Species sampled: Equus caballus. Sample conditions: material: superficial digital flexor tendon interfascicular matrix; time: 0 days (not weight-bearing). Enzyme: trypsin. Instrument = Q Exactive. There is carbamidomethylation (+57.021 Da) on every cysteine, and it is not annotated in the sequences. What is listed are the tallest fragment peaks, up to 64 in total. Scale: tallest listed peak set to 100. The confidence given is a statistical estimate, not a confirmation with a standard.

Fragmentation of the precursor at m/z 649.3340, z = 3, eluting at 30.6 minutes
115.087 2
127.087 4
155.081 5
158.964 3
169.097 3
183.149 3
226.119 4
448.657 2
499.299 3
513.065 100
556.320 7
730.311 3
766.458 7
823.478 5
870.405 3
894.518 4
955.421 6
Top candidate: SGDRGEAGPAGPAGPIGPVGAR (prob. 0.90)
Chemical formula: C81H132N28O28; Monoisotopic mass: 1944.9766 Da; Intensity explained: 24%; Cleavages seen: 7 of 21; Order not fixed by the main ion series: S1-G8, P9-G11, P15-I16, P18-R22
Ions assigned:
| m/z | ion |
|---|---|
| 226.119 | internal-AGP |
| 499.299 | y5 |
| 556.320 | y6 |
| 730.311 | b8 |
| 766.458 | y8 |
| 823.478 | y9 |
| 894.518 | y10 |
| 955.421 | b11 |